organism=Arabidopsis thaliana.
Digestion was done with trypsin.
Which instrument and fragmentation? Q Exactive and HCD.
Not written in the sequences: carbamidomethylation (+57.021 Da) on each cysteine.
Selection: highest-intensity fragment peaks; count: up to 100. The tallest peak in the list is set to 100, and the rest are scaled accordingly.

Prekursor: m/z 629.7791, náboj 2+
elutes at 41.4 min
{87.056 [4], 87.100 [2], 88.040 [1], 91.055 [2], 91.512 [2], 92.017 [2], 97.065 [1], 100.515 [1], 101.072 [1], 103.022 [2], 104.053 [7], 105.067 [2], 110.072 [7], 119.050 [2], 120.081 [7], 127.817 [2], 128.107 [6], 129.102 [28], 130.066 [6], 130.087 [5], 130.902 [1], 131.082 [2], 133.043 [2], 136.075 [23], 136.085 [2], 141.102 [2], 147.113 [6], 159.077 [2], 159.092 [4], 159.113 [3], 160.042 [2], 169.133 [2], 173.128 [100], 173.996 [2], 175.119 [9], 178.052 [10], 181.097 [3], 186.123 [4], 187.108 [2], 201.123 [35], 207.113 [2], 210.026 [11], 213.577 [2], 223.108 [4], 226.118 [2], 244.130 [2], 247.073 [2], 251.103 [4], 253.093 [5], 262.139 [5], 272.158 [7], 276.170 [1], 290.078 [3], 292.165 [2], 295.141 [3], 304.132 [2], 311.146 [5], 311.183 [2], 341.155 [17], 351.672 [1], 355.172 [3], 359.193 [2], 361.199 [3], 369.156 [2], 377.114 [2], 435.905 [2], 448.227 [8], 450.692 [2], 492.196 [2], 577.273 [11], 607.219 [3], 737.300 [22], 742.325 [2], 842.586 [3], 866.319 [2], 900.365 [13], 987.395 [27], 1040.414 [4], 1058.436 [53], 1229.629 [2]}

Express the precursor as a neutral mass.
1257.544 Da, calculated as (m/z − 1.00728) × 2.

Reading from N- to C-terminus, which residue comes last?
R, that is, arginine.

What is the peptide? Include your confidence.
SIASYCESWR
How sure: very strong
Not ruled out: none

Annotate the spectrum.
131.082 is AS-CO internal, 133.043 is C(cam) immonium, 136.075 is Y immonium, 159.077 is AS internal, 159.092 is W immonium, 173.128 is a2, 175.119 is y1, 201.123 is b2, 223.108 is SY-CO internal, 251.103 is SY internal, 272.158 is b3, 290.078 is CE internal, 359.193 is b4, 361.199 is y2, 369.156 is y5(2+), 377.114 is CES internal, 448.227 is y3, 450.692 is y6(2+), 577.273 is y4, 737.300 is y5, 900.365 is y6, 987.395 is y7, 1040.414 is y8-H2O, 1058.436 is y8

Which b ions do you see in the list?
b2, b3 and b4.

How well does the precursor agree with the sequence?
Theoretical m/z 629.7797; mass error -0.9 ppm.

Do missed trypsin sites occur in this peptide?
No, none.

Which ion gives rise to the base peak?
The signal at m/z 173.128 is annotated a2: the first 2 residues (SI), charge 1+, minus CO.